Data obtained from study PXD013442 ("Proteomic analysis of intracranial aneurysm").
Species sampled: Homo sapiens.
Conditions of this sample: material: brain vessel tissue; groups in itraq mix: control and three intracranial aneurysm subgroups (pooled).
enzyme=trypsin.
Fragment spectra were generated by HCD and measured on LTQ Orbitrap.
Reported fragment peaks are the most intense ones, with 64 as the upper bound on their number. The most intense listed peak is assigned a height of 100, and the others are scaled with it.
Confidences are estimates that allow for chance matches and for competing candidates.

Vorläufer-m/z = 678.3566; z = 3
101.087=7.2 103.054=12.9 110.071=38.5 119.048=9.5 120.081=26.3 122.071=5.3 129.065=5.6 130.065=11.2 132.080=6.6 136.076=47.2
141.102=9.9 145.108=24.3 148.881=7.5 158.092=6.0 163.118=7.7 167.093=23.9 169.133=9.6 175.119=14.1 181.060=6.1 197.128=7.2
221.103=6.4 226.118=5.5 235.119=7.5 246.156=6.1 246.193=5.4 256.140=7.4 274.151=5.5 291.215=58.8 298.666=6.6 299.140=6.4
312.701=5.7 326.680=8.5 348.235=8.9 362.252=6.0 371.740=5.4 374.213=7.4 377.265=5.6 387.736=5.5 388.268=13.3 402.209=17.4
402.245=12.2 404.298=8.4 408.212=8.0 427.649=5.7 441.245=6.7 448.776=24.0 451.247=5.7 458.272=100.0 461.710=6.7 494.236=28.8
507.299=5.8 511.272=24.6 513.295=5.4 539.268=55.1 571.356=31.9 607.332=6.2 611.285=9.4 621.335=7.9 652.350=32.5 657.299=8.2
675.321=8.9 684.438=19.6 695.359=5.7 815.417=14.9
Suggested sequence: [iTRAQ4plex]-EQHLYYQDQLLPVSR (prob. 0.99)
Modifications: an iTRAQ 4-plex tag on the N-terminus
Chemical formula: C89[13C]3H141N24[15N]O27
Precursor error: -1.0 ppm
Explained intensity: 54%
Bond coverage: 10 of 14
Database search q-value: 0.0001
Assignments: imm H = 110.071, imm Y = 136.076, intact tag = 145.108, y1-NH3 = 158.092, internal PV-CO = 169.133, y1 = 175.119, internal PV = 197.128, a1 = 246.156, b1 = 274.151, b4++ = 326.680, a2 = 374.213, b2 = 402.209, b5++ = 408.212, y4-NH3 = 441.245, y4 = 458.272, a3 = 511.272, b3 = 539.268, y5 = 571.356, b8++ = 611.285, b4 = 652.350, b9++ = 675.321, y6 = 684.438, b5 = 815.417